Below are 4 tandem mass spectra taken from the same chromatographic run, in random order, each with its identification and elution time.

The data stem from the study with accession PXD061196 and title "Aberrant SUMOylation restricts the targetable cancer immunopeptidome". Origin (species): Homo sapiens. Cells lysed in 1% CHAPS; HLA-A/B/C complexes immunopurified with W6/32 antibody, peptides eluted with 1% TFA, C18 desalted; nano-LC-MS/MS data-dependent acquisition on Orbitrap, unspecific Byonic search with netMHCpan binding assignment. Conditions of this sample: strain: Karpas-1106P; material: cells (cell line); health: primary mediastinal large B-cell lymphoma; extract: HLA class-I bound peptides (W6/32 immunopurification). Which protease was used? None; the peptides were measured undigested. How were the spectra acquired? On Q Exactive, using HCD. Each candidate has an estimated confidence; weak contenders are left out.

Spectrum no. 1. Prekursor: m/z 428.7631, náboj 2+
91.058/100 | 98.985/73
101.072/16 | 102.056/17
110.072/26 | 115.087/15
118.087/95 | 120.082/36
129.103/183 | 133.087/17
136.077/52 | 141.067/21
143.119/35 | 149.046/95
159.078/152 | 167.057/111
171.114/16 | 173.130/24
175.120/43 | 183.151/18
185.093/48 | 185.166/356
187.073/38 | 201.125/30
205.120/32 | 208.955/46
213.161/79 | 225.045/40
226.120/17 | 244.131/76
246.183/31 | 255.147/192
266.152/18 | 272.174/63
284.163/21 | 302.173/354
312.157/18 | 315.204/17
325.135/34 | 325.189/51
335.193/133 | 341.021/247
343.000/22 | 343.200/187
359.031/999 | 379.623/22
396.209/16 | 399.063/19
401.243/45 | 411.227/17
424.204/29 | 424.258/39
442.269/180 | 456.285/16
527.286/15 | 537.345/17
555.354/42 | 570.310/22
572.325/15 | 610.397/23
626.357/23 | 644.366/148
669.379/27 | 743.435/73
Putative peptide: IVDKVPSV
Confidence: 99%
Peak assignments:
91.058/100 [unknown] | 98.985/73 [unknown]
101.072/16 [unknown] | 102.056/17 [unknown]
110.072/26 [unknown] | 115.087/15 [unknown]
118.087/95 [y1+] | 120.082/36 [unknown]
129.103/183 [unknown] | 133.087/17 [unknown]
136.077/52 [unknown] | 141.067/21 [unknown]
143.119/35 [unknown] | 149.046/95 [unknown]
159.078/152 [unknown] | 167.057/111 [unknown]
171.114/16 [unknown] | 173.130/24 [unknown]
175.120/43 [unknown] | 183.151/18 [unknown]
185.093/48 [unknown] | 185.166/356 [a2+]
187.073/38 [unknown] | 201.125/30 [unknown]
205.120/32 [y2+] | 208.955/46 [unknown]
213.161/79 [b2+] | 225.045/40 [unknown]
226.120/17 [unknown] | 244.131/76 [unknown]
246.183/31 [unknown] | 255.147/192 [unknown]
266.152/18 [unknown] | 272.174/63 [unknown]
284.163/21 [y3-H2O+] | 302.173/354 [y3+]
312.157/18 [unknown] | 315.204/17 [unknown]
325.135/34 [unknown] | 325.189/51 [unknown]
335.193/133 [unknown] | 341.021/247 [unknown]
343.000/22 [unknown] | 343.200/187 [int(VDK)]
359.031/999 [unknown] | 379.623/22 [unknown]
396.209/16 [unknown] | 399.063/19 [unknown]
401.243/45 [y4+] | 411.227/17 [unknown]
424.204/29 [unknown] | 424.258/39 [unknown]
442.269/180 [int(VDKV)] | 456.285/16 [b4+]
527.286/15 [unknown] | 537.345/17 [b5-H2O+]
555.354/42 [b5+] | 570.310/22 [unknown]
572.325/15 [unknown] | 610.397/23 [unknown]
626.357/23 [y6-H2O+] | 644.366/148 [y6+]
669.379/27 [unknown] | 743.435/73 [y7+]
Eluted at 33.3 min

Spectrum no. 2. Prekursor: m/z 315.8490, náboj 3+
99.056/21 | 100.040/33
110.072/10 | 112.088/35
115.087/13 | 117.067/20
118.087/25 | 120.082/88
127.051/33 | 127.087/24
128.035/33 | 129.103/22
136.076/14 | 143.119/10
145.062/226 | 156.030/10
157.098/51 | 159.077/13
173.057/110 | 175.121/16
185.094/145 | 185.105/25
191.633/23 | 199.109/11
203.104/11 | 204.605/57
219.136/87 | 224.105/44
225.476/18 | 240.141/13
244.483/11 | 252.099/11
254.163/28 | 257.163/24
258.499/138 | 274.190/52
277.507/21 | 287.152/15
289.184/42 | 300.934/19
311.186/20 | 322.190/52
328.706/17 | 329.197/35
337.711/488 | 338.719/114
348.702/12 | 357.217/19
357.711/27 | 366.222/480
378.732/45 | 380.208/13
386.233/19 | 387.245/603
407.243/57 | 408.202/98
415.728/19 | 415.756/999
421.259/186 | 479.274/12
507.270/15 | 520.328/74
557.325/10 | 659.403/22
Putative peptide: DGPRVFRV
Confidence: 99%
Peak assignments:
99.056/21 [unknown] | 100.040/33 [unknown]
110.072/10 [unknown] | 112.088/35 [immonium R-NH3]
115.087/13 [unknown] | 117.067/20 [unknown]
118.087/25 [y1+] | 120.082/88 [immonium F]
127.051/33 [unknown] | 127.087/24 [unknown]
128.035/33 [unknown] | 129.103/22 [unknown]
136.076/14 [unknown] | 143.119/10 [unknown]
145.062/226 [a2+] | 156.030/10 [unknown]
157.098/51 [unknown] | 159.077/13 [unknown]
173.057/110 [b2+] | 175.121/16 [unknown]
185.094/145 [unknown] | 185.105/25 [unknown]
191.633/23 [unknown] | 199.109/11 [unknown]
203.104/11 [unknown] | 204.605/57 [b4-H2O++]
219.136/87 [unknown] | 224.105/44 [unknown]
225.476/18 [unknown] | 240.141/13 [unknown]
244.483/11 [unknown] | 252.099/11 [b3-H2O+]
254.163/28 [int(PR)] | 257.163/24 [y2-NH3+]
258.499/138 [y6+++] | 274.190/52 [y2+]
277.507/21 [y7+++] | 287.152/15 [unknown]
289.184/42 [unknown] | 300.934/19 [unknown]
311.186/20 [int(GPR)] | 322.190/52 [unknown]
328.706/17 [unknown] | 329.197/35 [unknown]
337.711/488 [unknown] | 338.719/114 [y5++]
348.702/12 [unknown] | 357.217/19 [unknown]
357.711/27 [unknown] | 366.222/480 [unknown]
378.732/45 [y6-NH3++] | 380.208/13 [unknown]
386.233/19 [unknown] | 387.245/603 [y6++]
407.243/57 [y7-NH3++] | 408.202/98 [b4-H2O+]
415.728/19 [unknown] | 415.756/999 [y7++]
421.259/186 [y3+] | 479.274/12 [unknown]
507.270/15 [b5-H2O+] | 520.328/74 [y4+]
557.325/10 [unknown] | 659.403/22 [y5-NH3+]
Eluted at 32.7 min

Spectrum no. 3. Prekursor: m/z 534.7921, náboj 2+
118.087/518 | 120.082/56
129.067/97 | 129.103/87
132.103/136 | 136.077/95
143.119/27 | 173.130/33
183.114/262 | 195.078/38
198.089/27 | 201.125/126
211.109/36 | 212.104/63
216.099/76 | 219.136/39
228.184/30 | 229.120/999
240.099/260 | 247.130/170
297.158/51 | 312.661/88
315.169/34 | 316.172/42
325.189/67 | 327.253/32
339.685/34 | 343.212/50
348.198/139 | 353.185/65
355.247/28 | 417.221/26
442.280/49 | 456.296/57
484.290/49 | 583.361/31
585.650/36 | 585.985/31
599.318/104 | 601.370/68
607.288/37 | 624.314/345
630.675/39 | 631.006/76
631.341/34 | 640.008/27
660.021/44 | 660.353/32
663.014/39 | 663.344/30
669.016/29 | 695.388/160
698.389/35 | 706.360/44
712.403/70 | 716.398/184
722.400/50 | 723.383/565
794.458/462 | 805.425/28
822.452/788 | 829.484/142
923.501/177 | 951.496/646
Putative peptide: (pyro)-QQIDRVVEV
Confidence: 99%
Peak assignments:
118.087/518 [y1+] | 120.082/56 [unknown]
129.067/97 [unknown] | 129.103/87 [unknown]
132.103/136 [unknown] | 136.077/95 [unknown]
143.119/27 [unknown] | 173.130/33 [unknown]
183.114/262 [unknown] | 195.078/38 [unknown]
198.089/27 [unknown] | 201.125/126 [unknown]
211.109/36 [unknown] | 212.104/63 [a2+]
216.099/76 [unknown] | 219.136/39 [unknown]
228.184/30 [unknown] | 229.120/999 [y2-H2O+]
240.099/260 [b2+] | 247.130/170 [y2+]
297.158/51 [unknown] | 312.661/88 [b5++]
315.169/34 [unknown] | 316.172/42 [unknown]
325.189/67 [a3+] | 327.253/32 [unknown]
339.685/34 [unknown] | 343.212/50 [unknown]
348.198/139 [unknown] | 353.185/65 [b3+]
355.247/28 [int(RVV)] | 417.221/26 [unknown]
442.280/49 [unknown] | 456.296/57 [unknown]
484.290/49 [int(IDRV)] | 583.361/31 [y5-H2O+]
585.650/36 [unknown] | 585.985/31 [unknown]
599.318/104 [unknown] | 601.370/68 [y5+]
607.288/37 [b5-NH3+] | 624.314/345 [b5+]
630.675/39 [unknown] | 631.006/76 [unknown]
631.341/34 [unknown] | 640.008/27 [unknown]
660.021/44 [unknown] | 660.353/32 [unknown]
663.014/39 [unknown] | 663.344/30 [unknown]
669.016/29 [unknown] | 695.388/160 [a6+]
698.389/35 [y6-H2O+] | 706.360/44 [b6-NH3+]
712.403/70 [unknown] | 716.398/184 [y6+]
722.400/50 [unknown] | 723.383/565 [b6+]
794.458/462 [a7+] | 805.425/28 [b7-NH3+]
822.452/788 [b7+] | 829.484/142 [y7+]
923.501/177 [a8+] | 951.496/646 [b8+]
Eluted at 42.4 min

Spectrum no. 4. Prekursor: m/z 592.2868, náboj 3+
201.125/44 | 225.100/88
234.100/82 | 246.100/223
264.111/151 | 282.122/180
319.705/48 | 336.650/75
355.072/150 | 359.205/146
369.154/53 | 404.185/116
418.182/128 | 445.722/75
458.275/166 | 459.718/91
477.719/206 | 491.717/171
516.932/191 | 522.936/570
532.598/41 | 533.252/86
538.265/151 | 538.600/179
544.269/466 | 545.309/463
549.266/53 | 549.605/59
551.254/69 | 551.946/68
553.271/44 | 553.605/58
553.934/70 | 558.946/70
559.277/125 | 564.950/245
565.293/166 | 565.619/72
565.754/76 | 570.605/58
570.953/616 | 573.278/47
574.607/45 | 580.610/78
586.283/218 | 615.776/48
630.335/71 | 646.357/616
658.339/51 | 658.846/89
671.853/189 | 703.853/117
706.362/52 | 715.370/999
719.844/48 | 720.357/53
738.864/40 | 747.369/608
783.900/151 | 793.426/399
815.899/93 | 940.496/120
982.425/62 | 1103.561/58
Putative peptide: GSHSM(ox)RYFFTSVSRP
Confidence: 99%
Peak assignments:
201.125/44 [unknown] | 225.100/88 [unknown]
234.100/82 [unknown] | 246.100/223 [unknown]
264.111/151 [b3-H2O+] | 282.122/180 [b3+]
319.705/48 [unknown] | 336.650/75 [b6++]
355.072/150 [unknown] | 359.205/146 [y3+]
369.154/53 [b4+] | 404.185/116 [unknown]
418.182/128 [b7++] | 445.722/75 [unknown]
458.275/166 [y4+] | 459.718/91 [unknown]
477.719/206 [unknown] | 491.717/171 [b8++]
516.932/191 [unknown] | 522.936/570 [unknown]
532.598/41 [unknown] | 533.252/86 [unknown]
538.265/151 [unknown] | 538.600/179 [unknown]
544.269/466 [y13+++] | 545.309/463 [y5+]
549.266/53 [unknown] | 549.605/59 [unknown]
551.254/69 [unknown] | 551.946/68 [unknown]
553.271/44 [unknown] | 553.605/58 [unknown]
553.934/70 [unknown] | 558.946/70 [unknown]
559.277/125 [unknown] | 564.950/245 [unknown]
565.293/166 [unknown] | 565.619/72 [unknown]
565.754/76 [unknown] | 570.605/58 [unknown]
570.953/616 [parent-CH4SO+++] | 573.278/47 [y14+++]
574.607/45 [unknown] | 580.610/78 [unknown]
586.283/218 [parent-H2O+++] | 615.776/48 [b10++]
630.335/71 [y10++] | 646.357/616 [y6+]
658.339/51 [unknown] | 658.846/89 [unknown]
671.853/189 [y11-CH4SO++] | 703.853/117 [y11++]
706.362/52 [unknown] | 715.370/999 [y12-CH4SO++]
719.844/48 [unknown] | 720.357/53 [unknown]
738.864/40 [unknown] | 747.369/608 [y12++]
783.900/151 [y13-CH4SO++] | 793.426/399 [y7+]
815.899/93 [y13++] | 940.496/120 [y8+]
982.425/62 [b8+] | 1103.561/58 [y9+]
Eluted at 33.2 min